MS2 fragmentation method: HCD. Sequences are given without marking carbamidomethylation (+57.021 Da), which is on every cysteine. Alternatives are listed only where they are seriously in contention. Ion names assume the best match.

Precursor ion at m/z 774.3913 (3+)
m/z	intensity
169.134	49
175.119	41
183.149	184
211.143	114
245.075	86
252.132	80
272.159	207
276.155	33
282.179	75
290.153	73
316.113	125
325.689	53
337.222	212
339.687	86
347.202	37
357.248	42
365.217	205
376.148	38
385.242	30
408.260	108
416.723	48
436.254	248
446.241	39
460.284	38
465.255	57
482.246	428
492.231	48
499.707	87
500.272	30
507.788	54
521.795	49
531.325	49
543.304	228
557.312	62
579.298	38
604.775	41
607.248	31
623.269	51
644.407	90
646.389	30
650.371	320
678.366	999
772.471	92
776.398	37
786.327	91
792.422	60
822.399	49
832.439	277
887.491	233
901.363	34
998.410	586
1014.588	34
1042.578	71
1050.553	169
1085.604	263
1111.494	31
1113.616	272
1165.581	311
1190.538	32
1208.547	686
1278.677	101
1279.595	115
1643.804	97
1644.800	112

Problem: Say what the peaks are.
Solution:
ion	m/z
y2+ +EK	276.155
y4+ +SE	492.231
y5+ +M	623.269
y6+ +Y	786.327
y7+ +D	901.363
y8+ +P	998.410
y8++	499.707
y9+ +L	1111.494
y10+ +P	1208.547
y10++	604.775
y11+ +A	1279.595
y15+	1643.804
y15++	822.399
b5+	482.246
b6+ +P	579.298
b6++	290.153
b7+ +V	678.366
b7++	339.687
b9+ +PG	832.439
b9++	416.723
b10++ +P	465.255
b11+ +L	1042.578
b11++	521.795
b12+ +A	1113.616
b12++	557.312
y10-H2O+	1190.538
a7+	650.371
a11+	1014.588
internal-PL-CO	183.149
internal-PL	211.143
internal-PGP	252.132
internal-PLA	282.179
internal-PGPL	365.217
internal-PDY	376.148
internal-PGPLA	436.254
y15+ iso1	1644.800

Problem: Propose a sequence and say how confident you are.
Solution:
- RGPGNPVPGPLAPLPDYMSEEK (very high)